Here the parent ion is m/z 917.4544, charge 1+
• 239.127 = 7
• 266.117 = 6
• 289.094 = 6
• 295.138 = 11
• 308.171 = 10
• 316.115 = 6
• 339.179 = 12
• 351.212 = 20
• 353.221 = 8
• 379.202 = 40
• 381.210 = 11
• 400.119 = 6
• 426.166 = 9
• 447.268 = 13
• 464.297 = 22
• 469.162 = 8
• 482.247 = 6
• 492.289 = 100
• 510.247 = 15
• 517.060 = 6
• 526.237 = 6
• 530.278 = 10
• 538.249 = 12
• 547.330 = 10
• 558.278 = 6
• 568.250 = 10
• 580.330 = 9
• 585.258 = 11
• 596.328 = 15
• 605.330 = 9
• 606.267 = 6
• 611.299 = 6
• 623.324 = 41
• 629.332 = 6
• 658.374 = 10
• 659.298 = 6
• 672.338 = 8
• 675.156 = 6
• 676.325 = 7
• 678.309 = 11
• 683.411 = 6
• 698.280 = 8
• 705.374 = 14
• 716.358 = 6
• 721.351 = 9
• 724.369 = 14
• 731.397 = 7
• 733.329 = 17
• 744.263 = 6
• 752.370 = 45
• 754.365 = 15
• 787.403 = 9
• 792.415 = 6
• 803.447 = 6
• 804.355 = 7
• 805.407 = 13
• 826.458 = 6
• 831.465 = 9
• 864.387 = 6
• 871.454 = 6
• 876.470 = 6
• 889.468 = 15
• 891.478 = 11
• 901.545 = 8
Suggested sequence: IAGHIMEF
Assignment confidence: 99%
Mods: none | Calculated mass: 916.4477 Da | Bond coverage: 7 of 7 | Protein: Pumilio homolog 1 (PUM1, Q14671) | Taxon: Homo sapiens | Neutral mass: 916.447 Da | Stretches of unproven order: none
What each peak is:
m/z 295.138: y2
m/z 308.171: int GHI
m/z 351.212: a4
m/z 379.202: b4
m/z 426.166: y3
m/z 464.297: a5
m/z 492.289: b5
m/z 605.330: b6-H2O
m/z 623.324: b6
m/z 676.325: y5
m/z 724.369: a7
m/z 733.329: y6
m/z 752.370: b7
m/z 804.355: y7

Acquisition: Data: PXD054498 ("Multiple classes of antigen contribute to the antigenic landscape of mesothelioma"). The sample analysed here came from Homo sapiens. The study maps the HLA class I immunopeptidome of mesothelioma to find candidate vaccine antigens such as cancer-testis antigens, endogenous retrovirus peptides and modified peptides. This deposit holds four pleural effusion cell samples, one per patient with epithelioid mesothelioma, each analysed once; there is no control group. Experimental condition: material: pleural effusion cells; clinical group: epithelioid malignant pleural mesothelioma; extract: HLA class I peptides (W6/32 immunoprecipitation). The samples were not digested with a protease. Spectra were acquired on Bruker Daltonics timsTOF series.